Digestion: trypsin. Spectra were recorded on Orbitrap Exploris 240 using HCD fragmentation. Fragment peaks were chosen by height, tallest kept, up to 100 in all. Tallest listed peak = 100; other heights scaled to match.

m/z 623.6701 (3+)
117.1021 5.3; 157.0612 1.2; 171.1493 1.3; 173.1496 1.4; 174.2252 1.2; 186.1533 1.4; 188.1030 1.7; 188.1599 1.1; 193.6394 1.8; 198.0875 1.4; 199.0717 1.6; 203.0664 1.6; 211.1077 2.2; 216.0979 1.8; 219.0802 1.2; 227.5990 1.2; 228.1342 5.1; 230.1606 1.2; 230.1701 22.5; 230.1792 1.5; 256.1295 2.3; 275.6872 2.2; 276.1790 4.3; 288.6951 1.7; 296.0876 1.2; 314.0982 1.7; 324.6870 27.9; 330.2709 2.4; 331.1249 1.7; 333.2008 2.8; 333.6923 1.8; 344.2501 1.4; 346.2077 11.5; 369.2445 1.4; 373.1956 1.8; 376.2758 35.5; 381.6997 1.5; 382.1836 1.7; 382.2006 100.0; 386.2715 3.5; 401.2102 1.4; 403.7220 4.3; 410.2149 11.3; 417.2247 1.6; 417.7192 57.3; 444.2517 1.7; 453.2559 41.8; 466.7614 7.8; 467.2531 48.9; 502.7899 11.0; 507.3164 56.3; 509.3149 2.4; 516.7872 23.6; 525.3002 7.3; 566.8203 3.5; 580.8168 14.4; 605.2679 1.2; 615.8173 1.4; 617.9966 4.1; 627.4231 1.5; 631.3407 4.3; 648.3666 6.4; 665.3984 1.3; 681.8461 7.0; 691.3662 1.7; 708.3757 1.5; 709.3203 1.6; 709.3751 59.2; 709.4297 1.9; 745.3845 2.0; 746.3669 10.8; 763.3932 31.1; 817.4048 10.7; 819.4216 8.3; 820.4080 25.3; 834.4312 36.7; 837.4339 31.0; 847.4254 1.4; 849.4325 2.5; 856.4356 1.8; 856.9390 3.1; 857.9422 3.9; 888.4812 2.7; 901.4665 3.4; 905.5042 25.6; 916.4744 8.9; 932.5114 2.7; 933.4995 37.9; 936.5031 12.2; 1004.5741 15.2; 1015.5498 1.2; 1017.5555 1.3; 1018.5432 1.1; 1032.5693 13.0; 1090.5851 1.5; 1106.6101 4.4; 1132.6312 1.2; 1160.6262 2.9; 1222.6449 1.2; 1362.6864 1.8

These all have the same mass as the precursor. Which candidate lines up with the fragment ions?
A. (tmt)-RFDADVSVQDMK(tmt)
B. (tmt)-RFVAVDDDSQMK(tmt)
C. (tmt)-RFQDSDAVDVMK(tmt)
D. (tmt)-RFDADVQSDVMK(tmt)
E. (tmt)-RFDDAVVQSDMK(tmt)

Choose E, (tmt)-RFDDAVVQSDMK(tmt). b and y ions matched in the spectrum: 13 for A, 9 for B, 6 for C, 13 for D and 22 for E.

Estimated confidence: 0.99
Fragment assignments: int QS-CO 188.1030; b1++ 193.6394; int QS-H2O 198.0875; int SD 203.0664; int QS 216.0979; int VQ 228.1342; whole tag 230.1701; b3++ 324.6870; int QSD 331.1249; b4-H2O++ 373.1956; y1 376.2758; b4++ 382.2006; b1 386.2715; y5-H2O++ 410.2149; b5++ 417.7192; b6++ 467.2531; y2 507.3164; b7++ 516.7872; b8++ 580.8168; b9-NH3++ 615.8173; precursor-NH3+++ 617.9966; b3-NH3 631.3407; b3 648.3666; b10++ 681.8461; y4-H2O 691.3662; y4 709.3751; b4-H2O 745.3845; b4-NH3 746.3669; b4 763.3932; b5-NH3 817.4048; y5-H2O 819.4216; y5-NH3 820.4080; b5 834.4312; y5 837.4339; a6 905.5042; b6-NH3 916.4744; b6 933.4995; y6 936.5031; a7 1004.5741; b7-NH3 1015.5498; y7-H2O 1017.5555; y7-NH3 1018.5432; b7 1032.5693; y8 1106.6101; a8 1132.6312; b8 1160.6262; b10 1362.6864